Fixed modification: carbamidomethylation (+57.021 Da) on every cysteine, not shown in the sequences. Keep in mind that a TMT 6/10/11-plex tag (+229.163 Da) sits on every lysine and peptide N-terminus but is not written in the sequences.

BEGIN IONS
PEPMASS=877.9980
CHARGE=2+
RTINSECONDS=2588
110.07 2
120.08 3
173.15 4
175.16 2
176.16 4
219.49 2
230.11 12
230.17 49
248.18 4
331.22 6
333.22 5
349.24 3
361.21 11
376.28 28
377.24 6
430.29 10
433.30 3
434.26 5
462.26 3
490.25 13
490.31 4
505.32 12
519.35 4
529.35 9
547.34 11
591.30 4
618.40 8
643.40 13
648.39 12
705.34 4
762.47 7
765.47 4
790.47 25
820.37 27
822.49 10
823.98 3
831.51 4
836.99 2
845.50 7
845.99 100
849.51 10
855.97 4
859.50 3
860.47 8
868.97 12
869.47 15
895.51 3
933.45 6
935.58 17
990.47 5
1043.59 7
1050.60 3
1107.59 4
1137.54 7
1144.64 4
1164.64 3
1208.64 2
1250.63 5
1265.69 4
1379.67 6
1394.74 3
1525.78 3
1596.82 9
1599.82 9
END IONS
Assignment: FGITPDLTTM[Oxidation]GK, probability 90%
Modifications: oxidation on M10; Formula: C73[13C]8H133N15[15N]2O23S; Error: +7.1 ppm; Cleavages seen: 7 of 11; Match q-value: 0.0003
Ions assigned: 120.08 immonium F, 230.17 tag ion, 349.24 a1, 376.28 y1, 377.24 b1, 433.30 y2, 434.26 b2, 519.35 a3, 547.34 b3, 648.39 b4, 831.51 y6-64, 845.99 p-64^2, 860.47 b6, 895.51 y6, 1043.59 y8-64, 1107.59 y8, 1144.64 y9-64, 1208.64 y9

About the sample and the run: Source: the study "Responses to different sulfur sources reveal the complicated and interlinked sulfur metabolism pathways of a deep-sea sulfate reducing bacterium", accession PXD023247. The sample was sourced from Oceanidesulfovibrio marinus. The sample: run type: fraction series; strain: CS1; material: cells. Enzyme used for proteolysis: trypsin. Spectra were recorded on Q Exactive Plus using HCD fragmentation.